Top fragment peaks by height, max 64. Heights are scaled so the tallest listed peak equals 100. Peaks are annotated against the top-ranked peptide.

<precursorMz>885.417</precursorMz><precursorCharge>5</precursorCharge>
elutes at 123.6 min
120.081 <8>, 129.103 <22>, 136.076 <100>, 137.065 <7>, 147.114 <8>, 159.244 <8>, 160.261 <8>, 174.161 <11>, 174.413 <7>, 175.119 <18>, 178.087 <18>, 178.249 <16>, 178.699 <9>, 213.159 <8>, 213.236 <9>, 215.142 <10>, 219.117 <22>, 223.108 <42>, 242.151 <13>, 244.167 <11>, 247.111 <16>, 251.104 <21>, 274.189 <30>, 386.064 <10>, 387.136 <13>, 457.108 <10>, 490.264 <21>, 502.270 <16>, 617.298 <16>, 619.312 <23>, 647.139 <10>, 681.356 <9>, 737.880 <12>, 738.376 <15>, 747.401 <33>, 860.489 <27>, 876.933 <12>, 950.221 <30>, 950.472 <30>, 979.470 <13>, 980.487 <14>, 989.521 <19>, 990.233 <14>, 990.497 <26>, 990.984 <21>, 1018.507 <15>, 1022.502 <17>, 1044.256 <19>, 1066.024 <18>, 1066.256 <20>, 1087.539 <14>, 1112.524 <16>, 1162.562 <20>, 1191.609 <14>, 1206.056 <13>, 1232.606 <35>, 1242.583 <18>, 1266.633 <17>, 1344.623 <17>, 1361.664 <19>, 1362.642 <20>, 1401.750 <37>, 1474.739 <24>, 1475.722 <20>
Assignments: 175.12 = y1 +R | 274.19 = y2 +V | 490.26 = y4 +SE | 619.31 = y5 +E | 747.40 = y6 +K | 860.49 = y7 +L | 989.52 = y8 +E | 1232.61 = y10 +NE | 1361.66 = y11 +E | 1474.74 = y12 +L | 737.88 = y12^2 | 1362.64 = y33^3 | 251.10 = b2 +YS | 1344.62 = y11-NH3 | 223.11 = a2 | 387.14 = EC[Carbamidomethyl]P internal | 136.08 = Y immonium | 738.38 = y12^2 13C
Leading candidate: YSSEC[Carbamidomethyl]PEC[Carbamidomethyl]EKDTELIRPQTVYTYVLENEELKESEVR, 90%
Mods: carbamidomethylation on C5 and carbamidomethylation on C8
Intensity explained: 41%
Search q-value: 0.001
Observed mass: 4422.049 Da

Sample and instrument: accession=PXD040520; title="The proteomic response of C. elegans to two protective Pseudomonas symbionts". Sample: Caenorhabditis elegans. The study asks how two protective Pseudomonas isolates from the natural C. elegans microbiota change the host proteome. Wild-type worms were raised on peptone-free medium plates with lawns of P. lurida MYb11, P. fluorescens MYb115 or the control E. coli OP50, and were harvested as young adults, with four biological replicates per diet. The peptides result from digestion with trypsin. Tandem mass spectra were obtained on Orbitrap Fusion Lumos by means of HCD fragmentation.